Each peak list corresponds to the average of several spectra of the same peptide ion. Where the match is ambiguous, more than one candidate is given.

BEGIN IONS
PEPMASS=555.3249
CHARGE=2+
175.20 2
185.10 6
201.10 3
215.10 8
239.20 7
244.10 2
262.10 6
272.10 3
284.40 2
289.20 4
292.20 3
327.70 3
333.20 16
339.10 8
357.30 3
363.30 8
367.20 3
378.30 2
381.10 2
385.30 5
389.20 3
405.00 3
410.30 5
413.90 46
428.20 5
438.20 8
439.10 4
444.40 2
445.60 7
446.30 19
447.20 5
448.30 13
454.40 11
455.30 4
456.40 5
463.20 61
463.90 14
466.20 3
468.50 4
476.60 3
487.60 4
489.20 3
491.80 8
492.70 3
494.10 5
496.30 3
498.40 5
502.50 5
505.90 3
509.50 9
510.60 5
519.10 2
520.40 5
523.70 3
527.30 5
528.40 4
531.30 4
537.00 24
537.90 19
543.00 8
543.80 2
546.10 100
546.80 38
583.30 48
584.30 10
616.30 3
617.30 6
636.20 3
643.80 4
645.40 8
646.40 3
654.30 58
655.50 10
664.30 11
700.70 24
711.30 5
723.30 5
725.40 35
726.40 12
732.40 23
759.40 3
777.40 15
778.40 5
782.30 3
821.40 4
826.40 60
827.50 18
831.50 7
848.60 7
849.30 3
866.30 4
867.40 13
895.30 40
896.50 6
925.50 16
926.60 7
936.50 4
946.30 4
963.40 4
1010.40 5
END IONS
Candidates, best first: {"ALVTAAHLASR": 0.99}
Modifications: none
Theoretical neutral mass: 1108.6353 Da
Matched intensity: 55%
Organism: Schizosaccharomyces pombe
Order not fixed by the main ion series: A1-L2
Ions assigned: 175.20 = y1 +R | 262.10 = y2 +S | 333.20 = y3 +A | 446.30 = y4 +L | 583.30 = y5 +H | 654.30 = y6 +A | 725.40 = y7 +A | 826.40 = y8 +T | 413.90 = y8²⁺ | 925.50 = y9 +V | 463.20 = y9²⁺ | 185.10 = b2 +AL | 385.30 = b4 +VT | 527.30 = b6 +AA | 664.30 = b7 +H | 777.40 = b8 +L | 244.10 = y2-H2O | 454.40 = y9-H2O²⁺ | 367.20 = b4-H2O | 438.20 = b5-H2O | 759.40 = b8-H2O | 357.30 = a4 | 546.10 = parent-H2O²⁺ | 447.20 = y4 M+1 | 584.30 = y5 M+1 | 726.40 = y7 M+1 | 778.40 = b8 M+1 | 827.50 = y8 M+1 | 926.60 = y9 M+1

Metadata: The sample comes from Schizosaccharomyces pombe. Frag. method: CID. The fragment scans are low resolution (about ±0.5 m/z).